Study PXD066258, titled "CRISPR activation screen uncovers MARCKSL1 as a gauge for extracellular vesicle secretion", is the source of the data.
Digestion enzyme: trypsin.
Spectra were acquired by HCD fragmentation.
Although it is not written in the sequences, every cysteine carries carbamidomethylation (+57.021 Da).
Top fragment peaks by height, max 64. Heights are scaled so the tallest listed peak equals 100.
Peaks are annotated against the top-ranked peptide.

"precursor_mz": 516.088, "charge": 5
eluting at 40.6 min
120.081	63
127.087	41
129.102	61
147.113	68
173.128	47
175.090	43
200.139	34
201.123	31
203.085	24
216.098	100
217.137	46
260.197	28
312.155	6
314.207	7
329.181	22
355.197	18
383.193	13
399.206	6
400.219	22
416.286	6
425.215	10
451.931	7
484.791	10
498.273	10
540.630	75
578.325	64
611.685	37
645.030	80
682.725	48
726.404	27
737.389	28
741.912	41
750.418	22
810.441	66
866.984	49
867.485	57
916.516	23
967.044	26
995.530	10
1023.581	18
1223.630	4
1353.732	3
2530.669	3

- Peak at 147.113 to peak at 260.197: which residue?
  The residue mass of leucine or isoleucine (L/I) is 113.084, which matches the gap of 113.084.

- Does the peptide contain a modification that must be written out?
  No modifications to list.

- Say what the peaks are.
  y1 +K (147.113) | y2 +I (260.197) | y4 +GV (416.286) | y11+++ (451.931) | y12++ +E (741.912) | y13++ +H (810.441) | y13+++ (540.630) | y14++ +L (866.984) | y14+++ (578.325) | y15++ +V (916.516) | y16++ +T (967.044) | y16+++ (645.030) | y17++ +L (1023.581) | y17+++ (682.725) | y18+++ +M (726.404) | b2 +TN (216.098) | b3 +I (329.181) | b4 +A (400.219) | y1-H2O (129.102) | b3-NH3 (312.155) | b4-NH3 (383.193) | internal TV-CO (173.128) | internal AM-CO (175.090) | internal TV (201.123) | internal AM (203.085) | internal LTV (314.207) | imm(F) (120.081) | y14++ 13C (867.485)

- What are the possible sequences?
  TNIAMLTVLHEIRQHFQQGVIK 99%

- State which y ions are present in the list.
  y1, y2, y4, y11, y12, y13, y14, y15, y16, y17 and y18.

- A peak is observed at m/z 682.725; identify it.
  The peak at m/z 682.725 is y17+++: the last 17 residues (LTVLHEIRQHFQQGVIK), charge 3+.